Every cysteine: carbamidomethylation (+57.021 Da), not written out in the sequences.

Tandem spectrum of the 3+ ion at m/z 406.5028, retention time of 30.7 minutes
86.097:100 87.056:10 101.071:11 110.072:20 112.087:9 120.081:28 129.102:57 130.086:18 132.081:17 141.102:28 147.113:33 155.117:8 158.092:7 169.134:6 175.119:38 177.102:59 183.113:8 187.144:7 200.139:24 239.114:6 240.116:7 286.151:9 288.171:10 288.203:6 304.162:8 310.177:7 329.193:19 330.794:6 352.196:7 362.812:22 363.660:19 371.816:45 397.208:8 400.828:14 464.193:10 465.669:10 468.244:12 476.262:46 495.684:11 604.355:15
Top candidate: NIPVYECER with a calcium ion in place of two protons (+37.947 Da); the site is not settled, moderate
Precursor neutral mass: 1216.487 Da
Identified fragments:
imm(L/I)	86.097
y1	175.119
a2	200.139
parent-NH3+++	400.828
y7++	495.684
y3	464.193
a1	87.056
y2-H2O	286.151
imm(R-NH3)	112.087
y2	304.162
y1-NH3	158.092
y7+++	330.794

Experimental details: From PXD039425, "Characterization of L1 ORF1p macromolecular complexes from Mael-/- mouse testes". Sample organism: Mus musculus. Sample details: strain: C57BL/6; material: testis extract; genotype: Mael knockout; time: 3 months of age; treatment: anti-ORF1p immunoprecipitation; rnase treatment: RNase A, T1 and I. The proteins underwent trypsin digestion. Recorded with HCD fragmentation (instrument: Q Exactive).